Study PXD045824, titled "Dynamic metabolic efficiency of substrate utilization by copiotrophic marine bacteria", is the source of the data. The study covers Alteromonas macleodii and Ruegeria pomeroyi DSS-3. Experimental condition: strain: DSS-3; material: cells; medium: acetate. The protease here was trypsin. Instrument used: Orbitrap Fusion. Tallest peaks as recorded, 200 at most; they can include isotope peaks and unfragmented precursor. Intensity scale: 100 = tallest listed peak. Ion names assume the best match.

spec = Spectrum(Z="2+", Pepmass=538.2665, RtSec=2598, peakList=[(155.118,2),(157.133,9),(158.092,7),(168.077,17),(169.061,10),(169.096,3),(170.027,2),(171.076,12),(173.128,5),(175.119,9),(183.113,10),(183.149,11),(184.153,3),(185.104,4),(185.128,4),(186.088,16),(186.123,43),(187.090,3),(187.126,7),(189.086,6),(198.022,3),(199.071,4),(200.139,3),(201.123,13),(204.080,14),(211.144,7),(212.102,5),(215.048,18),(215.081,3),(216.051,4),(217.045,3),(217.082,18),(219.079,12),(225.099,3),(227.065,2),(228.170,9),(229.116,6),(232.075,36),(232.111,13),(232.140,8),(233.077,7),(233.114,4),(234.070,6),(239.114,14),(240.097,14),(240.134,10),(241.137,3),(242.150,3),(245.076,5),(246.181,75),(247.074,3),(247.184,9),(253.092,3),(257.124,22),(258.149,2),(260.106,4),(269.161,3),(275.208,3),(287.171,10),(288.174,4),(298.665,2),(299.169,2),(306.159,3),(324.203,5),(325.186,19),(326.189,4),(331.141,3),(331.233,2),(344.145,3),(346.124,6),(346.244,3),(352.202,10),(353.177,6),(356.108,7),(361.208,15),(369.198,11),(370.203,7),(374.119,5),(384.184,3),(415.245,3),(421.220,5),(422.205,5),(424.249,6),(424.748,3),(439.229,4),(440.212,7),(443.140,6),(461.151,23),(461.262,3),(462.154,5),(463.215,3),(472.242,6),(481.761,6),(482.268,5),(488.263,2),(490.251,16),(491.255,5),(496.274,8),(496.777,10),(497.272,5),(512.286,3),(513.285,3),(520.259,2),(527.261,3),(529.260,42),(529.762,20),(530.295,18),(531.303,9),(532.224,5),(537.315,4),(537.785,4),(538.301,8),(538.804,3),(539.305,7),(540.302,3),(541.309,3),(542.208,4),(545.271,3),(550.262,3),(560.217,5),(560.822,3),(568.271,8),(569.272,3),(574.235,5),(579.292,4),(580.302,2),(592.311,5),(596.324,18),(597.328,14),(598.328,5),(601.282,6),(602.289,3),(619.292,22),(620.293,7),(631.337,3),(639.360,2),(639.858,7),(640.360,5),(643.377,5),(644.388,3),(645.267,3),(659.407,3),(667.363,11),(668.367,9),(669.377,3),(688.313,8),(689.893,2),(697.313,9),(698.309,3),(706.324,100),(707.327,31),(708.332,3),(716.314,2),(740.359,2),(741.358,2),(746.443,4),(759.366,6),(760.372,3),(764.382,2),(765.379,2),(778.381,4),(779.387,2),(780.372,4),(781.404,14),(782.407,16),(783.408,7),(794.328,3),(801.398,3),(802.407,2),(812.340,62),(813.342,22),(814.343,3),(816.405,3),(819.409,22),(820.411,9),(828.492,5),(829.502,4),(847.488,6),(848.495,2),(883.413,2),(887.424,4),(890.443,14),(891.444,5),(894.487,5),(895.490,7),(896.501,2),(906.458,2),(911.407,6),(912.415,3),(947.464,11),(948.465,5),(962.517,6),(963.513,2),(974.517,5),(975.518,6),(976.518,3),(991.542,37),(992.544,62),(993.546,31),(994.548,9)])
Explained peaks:
| m/z | ion |
|---|---|
| 246.181 | y2 |
| 361.208 | y3 |
| 490.251 | y4 |
| 619.292 | y5 |
| 706.324 | y6 |
| 819.409 | y7 |
| 890.443 | y8 |
| 947.464 | y9 |
| 186.088 | b2 |
| 257.124 | b3 |
| 228.170 | y2-18 |
| 472.242 | y4-18 |
| 601.282 | y5-18 |
| 688.313 | y6-18 |
| 801.398 | y7-18 |
| 168.077 | b2-18 |
| 169.061 | b2-17 |
| 239.114 | b3-18 |
| 240.097 | b3-17 |
| 353.177 | b4-17 |
| 439.229 | b5-18 |
| 440.212 | b5-17 |
| 568.271 | b6-18 |
| 697.313 | b7-18 |
| 812.340 | b8-18 |
| 911.407 | b9-18 |
| 158.092 | a2 |
| 529.260 | prec-18^2+ |
| 157.133 | internal AL-28 |
| 173.128 | internal LS-28 |
| 183.113 | internal LS-18 |
| 185.128 | internal AL |
| 189.086 | internal SE-28 |
| 199.071 | internal SE-18 |
| 201.123 | internal LS |
| 217.082 | internal SE |
| 227.065 | internal ED-18 |
| 242.150 | internal GAL |
| 245.076 | internal ED |
| 344.145 | internal EDV |
| 346.124 | internal SEE |
| 356.108 | internal EED-18 |
| 374.119 | internal EED |
| 461.151 | internal SEED |
| 187.090 | b2 isotope |
| 247.184 | y2 isotope |
| 462.154 | internal SEED isotope |
| 491.255 | y4 isotope |
| 529.762 | prec-18^2+ isotope |
| 569.272 | b6-18 isotope |
| 602.289 | y5-18 isotope |
| 620.293 | y5 isotope |
| 707.327 | y6 isotope |
| 708.332 | y6 2nd isotope |
| 802.407 | y7-18 isotope |
| 813.342 | b8-18 isotope |
| 814.343 | b8-18 2nd isotope |
| 820.411 | y7 isotope |
| 891.444 | y8 isotope |
| 912.415 | b9-18 isotope |
| 948.465 | y9 isotope |
Putative peptide: QGALSEEDVK 0.99
Chemical formula: C44H74N12O19
Precursor error: -0.8 ppm
Share of listed intensity explained: 47%
Bonds covered: 8 of 9
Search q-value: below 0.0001
Protein match: Signal recognition particle protein (ffh, Q5LNF9)
Position in protein: 19-28
Measured neutral mass: 1074.518 Da
Order not fixed by the main ion series: V9-K10